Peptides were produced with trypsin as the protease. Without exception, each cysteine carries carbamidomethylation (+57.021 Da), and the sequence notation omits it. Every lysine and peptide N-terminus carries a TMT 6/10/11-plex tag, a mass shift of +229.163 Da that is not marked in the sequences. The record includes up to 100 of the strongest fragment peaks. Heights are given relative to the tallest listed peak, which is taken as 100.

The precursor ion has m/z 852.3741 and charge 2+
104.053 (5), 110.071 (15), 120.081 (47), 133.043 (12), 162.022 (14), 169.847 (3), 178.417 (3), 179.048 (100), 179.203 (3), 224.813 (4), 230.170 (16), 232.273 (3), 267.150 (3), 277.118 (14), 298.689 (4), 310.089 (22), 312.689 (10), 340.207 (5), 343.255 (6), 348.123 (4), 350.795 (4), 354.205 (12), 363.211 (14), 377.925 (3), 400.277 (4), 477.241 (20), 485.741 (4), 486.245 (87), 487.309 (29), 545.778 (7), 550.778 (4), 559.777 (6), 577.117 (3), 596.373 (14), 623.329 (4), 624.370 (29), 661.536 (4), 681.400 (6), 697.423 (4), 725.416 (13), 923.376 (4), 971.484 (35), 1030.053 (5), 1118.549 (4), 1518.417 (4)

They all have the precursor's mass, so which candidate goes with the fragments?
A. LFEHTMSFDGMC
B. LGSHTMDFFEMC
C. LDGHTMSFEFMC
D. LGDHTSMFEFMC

Best fit: B
The number of matched b and y ions is 3 for A, 11 for B, 7 for C and 8 for D.

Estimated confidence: confident, 99%
Fragment annotation:
mz,ion
179.048,y1
310.089,y2
343.255,b1
400.277,b2
487.309,b3
624.370,b4
725.416,b5
971.484,b7
486.245,b7++
1118.549,b8
559.777,b8++
477.241,b7-H2O++
550.778,b8-H2O++
596.373,a4
697.423,a5
277.118,internal FE
348.123,internal TMD
104.053,imm M
110.071,imm H
120.081,imm F
133.043,imm C(cam)
230.170,intact tag